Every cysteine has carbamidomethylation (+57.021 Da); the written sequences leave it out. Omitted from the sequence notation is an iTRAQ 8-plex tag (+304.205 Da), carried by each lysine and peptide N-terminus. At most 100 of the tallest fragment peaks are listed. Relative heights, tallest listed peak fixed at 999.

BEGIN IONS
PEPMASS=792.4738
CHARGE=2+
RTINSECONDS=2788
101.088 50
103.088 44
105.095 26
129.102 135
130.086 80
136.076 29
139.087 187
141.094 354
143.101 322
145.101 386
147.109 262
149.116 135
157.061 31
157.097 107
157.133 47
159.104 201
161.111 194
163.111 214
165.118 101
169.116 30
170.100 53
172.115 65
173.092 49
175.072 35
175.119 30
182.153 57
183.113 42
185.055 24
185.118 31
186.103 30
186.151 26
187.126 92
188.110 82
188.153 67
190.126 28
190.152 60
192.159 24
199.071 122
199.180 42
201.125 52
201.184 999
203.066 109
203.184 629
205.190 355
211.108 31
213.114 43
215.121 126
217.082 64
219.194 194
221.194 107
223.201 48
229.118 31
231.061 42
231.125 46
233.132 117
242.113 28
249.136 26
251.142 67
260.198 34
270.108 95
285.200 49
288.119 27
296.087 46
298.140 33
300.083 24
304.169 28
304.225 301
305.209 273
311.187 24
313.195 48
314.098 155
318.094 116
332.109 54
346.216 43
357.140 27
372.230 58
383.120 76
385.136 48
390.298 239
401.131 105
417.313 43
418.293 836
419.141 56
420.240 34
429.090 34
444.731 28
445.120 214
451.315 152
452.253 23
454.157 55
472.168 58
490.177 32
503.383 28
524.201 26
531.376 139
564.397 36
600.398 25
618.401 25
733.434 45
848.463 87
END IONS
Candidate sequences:
1. ILSDDTALK: 0.85
Error: -3.8 ppm; Explained intensity: 17%; Backbone bonds with an ion: 7 of 8; From protein: UV excision repair protein RAD23 homolog B (Rad23b, Q4KMA2); Precursor neutral mass: 1582.933 Da
Explained peaks:
| m/z | ion |
|---|---|
| 451.315 | y1 |
| 564.397 | y2 |
| 418.293 | b1 |
| 531.376 | b2 |
| 618.401 | b3 |
| 733.434 | b4 |
| 848.463 | b5 |
| 600.398 | b3-H2O |
| 390.298 | a1 |
| 503.383 | a2 |
| 305.209 | intact tag |

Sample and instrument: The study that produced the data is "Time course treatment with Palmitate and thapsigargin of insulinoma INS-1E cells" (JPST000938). Source organism: Rattus rattus. Experimental condition: material: INS-1E insulinoma cells; strain: INS-1E. The peptides come from proteins digested with trypsin. Acquisition details: instrument LTQ Orbitrap Velos, fragmentation HCD.